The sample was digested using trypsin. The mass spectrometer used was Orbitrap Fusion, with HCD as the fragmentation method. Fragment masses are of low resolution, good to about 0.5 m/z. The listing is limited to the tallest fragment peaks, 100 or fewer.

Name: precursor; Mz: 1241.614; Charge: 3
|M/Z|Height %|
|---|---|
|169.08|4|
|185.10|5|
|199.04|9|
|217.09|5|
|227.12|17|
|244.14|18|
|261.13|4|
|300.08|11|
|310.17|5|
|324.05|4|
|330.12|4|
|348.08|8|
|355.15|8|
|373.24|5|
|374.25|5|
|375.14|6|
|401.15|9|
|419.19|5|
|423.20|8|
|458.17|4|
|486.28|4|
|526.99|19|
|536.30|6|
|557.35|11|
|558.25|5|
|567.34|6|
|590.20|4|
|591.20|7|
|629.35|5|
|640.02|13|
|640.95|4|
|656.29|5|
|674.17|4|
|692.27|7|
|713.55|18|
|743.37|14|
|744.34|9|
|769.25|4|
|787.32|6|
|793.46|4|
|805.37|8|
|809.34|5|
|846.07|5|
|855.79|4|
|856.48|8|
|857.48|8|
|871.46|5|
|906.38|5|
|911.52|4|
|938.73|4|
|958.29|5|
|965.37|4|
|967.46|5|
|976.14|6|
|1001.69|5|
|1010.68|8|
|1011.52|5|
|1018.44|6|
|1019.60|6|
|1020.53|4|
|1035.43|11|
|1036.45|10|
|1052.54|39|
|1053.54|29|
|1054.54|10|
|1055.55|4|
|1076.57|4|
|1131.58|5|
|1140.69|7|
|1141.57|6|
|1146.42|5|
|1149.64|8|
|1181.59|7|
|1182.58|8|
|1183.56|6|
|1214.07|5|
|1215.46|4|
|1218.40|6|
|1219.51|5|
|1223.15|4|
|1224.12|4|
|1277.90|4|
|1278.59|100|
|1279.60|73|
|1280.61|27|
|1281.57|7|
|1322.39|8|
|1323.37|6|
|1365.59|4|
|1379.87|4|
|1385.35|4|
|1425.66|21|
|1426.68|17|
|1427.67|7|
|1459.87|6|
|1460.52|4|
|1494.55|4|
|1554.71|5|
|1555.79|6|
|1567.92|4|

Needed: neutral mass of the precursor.
3721.820 Da, where the mass equals 3 times (m/z − 1.00728).

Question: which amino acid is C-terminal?
K, that is, lysine.

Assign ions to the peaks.
- y(12), 1278.59
- y(12) isotope, 1279.60
- y(10), 1052.54
- y(10) isotope, 1053.54
- y(13), 1425.66
- y(10)^2+, 526.99
- y(2), 244.14
- y(13)^2+, 713.55
- y(13) isotope, 1426.68
- y(2)-17, 227.12
- y(7), 743.37
- y(12)^2+, 640.02
- y(10)-17, 1035.43
- y(5), 557.35
- b(3)-18, 300.08
- b(2)-18, 199.04
- b(4)-18, 401.15
- y(7) isotope, 744.34
- y(3)-18, 355.15
- y(24)^2+, 1322.39
- y(8), 856.48
- b(8), 805.37
- b(6), 591.20
- b(7), 692.27
- y(11), 1181.59
- b(8)-18, 787.32
- y(26)^2+, 1459.87
- b(18)^2+, 976.14
- y(14) isotope, 1555.79
- b(2), 217.09
- y(3), 373.24
- y(14), 1554.71
- y(6), 656.29
- y(5) isotope, 558.25
- b(4), 419.19
- b(17)^2+, 911.52
- b(7)-18, 674.17
- y(25)^2+, 1379.87
- b(13), 1385.35
- b(9), 965.37
- b(5)-18, 458.17
- y(4), 486.28
- b(22)^2+, 1223.15

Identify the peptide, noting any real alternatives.
DTTTGDTLC[Carbamidomethyl]DPAHPIILESMEFPEPVISVAIEPK
Est. probability: 99%